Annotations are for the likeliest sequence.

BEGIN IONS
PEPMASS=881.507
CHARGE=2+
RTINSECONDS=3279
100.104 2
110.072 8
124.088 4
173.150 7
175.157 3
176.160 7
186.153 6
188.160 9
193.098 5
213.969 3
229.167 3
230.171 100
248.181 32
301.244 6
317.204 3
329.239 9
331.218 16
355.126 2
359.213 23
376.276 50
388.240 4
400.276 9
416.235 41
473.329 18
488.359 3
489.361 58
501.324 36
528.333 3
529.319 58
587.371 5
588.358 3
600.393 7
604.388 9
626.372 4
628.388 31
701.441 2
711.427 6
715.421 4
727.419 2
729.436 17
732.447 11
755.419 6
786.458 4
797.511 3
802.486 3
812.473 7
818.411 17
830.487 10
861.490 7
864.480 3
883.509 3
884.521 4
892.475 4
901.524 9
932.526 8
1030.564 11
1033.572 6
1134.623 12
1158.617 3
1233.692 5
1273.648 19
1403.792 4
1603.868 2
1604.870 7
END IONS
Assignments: 376.276 is y1 +K(tmt); 489.361 is y2 +I; 604.388 is y3 +D; 732.447 is y4 +Q; 861.490 is y5 +E; 932.526 is y6 +A; 1033.572 is y7 +T; 1134.623 is y8 +T; 1233.692 is y9 +V; 1403.792 is y11 +GI; 359.213 is b1 +(tmt)-E; 416.235 is b2 +G; 529.319 is b3 +I; 628.388 is b4 +V; 729.436 is b5 +T; 830.487 is b6 +T; 901.524 is b7 +A; 1030.564 is b8 +E; 1158.617 is b9 +Q; 1273.648 is b10 +D; 715.421 is y4-NH3; 711.427 is b5-H2O; 812.473 is b6-H2O; 883.509 is b7-H2O; 331.218 is a1; 388.240 is a2; 501.324 is a3; 600.393 is a4; 701.441 is a5; 802.486 is a6; 230.171 is intact tag; 884.521 is b7-H2O M+1
Leading candidate: (tmt)-EGIVTTAEQDIK(tmt)
Conf.: 99%
Alternatives: none
Elemental formula: C71[13C]8H134N16[15N]2O26
From protein: Heat shock protein 75 kDa, mitochondrial (Trap1, Q9CQN1)
Position in protein: 452-463
Neutral mass: 1760.999 Da

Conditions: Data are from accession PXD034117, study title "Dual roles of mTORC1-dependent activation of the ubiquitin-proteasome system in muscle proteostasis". The sample originates from Mus musculus. The sample: material: skeletal muscle. Proteins were digested with trypsin. Instrument of acquisition: Q Exactive HF.